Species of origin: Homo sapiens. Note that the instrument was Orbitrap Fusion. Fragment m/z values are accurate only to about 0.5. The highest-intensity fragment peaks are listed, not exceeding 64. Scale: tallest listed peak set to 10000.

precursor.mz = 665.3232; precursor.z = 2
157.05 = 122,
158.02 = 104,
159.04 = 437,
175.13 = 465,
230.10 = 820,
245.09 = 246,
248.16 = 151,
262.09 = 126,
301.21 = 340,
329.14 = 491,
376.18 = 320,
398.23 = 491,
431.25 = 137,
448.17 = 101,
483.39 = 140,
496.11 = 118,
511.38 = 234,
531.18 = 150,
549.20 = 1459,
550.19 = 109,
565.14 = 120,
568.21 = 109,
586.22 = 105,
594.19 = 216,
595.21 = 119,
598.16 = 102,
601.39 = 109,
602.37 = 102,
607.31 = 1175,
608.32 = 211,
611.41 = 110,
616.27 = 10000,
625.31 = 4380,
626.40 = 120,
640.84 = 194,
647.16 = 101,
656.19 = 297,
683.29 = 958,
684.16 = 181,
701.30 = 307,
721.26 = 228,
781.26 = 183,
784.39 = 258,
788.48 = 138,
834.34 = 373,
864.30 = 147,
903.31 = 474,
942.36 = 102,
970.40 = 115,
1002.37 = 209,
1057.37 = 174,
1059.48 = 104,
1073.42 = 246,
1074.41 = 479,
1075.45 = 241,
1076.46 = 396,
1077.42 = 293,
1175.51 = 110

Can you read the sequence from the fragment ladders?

The 2+ precursor at m/z 665.3232 corresponds to a neutral mass of 1328.632 Da.

The y series goes from the C-terminus, and its starting value is water plus a proton (19.018):
y1 175.13: +156.11 = R
y2 262.09: +86.96 = S
y3 448.17: +186.08 = W
y4 549.20: +101.03 = T
y6 721.26: +172.06 = a gap (could be A + T, or D + G, in either order)
y7 834.34: +113.08 = L/I
The gap from the last y ion to the whole peptide (MH+) is 495.30, which corresponds to a gap (could be E + H, after taking off the terminal +229.16, in either order)

b fragments, read from the N-terminus, starting with one proton (1.007):
b1 329.14: +328.13 = V with the terminal +229.16
b? 781.26: +452.12 = unidentified residues

Across the two ladders, b 329.14 to the complement of y 834.34: 167.17 = unidentified residues

Partial sequence: [TMT6plex]-V[167.17 Da]L[172.06 Da]TWSR. Leu and Ile weigh the same, so both are written L.

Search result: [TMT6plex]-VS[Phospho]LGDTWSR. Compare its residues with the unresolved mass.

167.17: S[Phospho], 166.998 by calculation
172.06: GD, 172.048 by calculation
Total: 1328.633 Da calculated, 1328.632 Da from the precursor.

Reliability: almost certain
Ions assigned:
  159.04 immonium W
  175.13 y1
  245.09 y2-NH3
  262.09 y2
  301.21 a1
  329.14 b1
  398.23 b2-H3PO4
  448.17 y3
  511.38 b3-H3PO4
  549.20 y4
  550.19 y4 M+1
  568.21 b4-H3PO4
  616.27 precursor-H3PO4²⁺
  656.19 precursor-H2O²⁺
  683.29 b5-H3PO4
  684.16 b5-H3PO4 M+1
  721.26 y6
  781.26 b5
  784.39 b6-H3PO4
  834.34 y7
  903.31 y8-H3PO4
  970.40 b7-H3PO4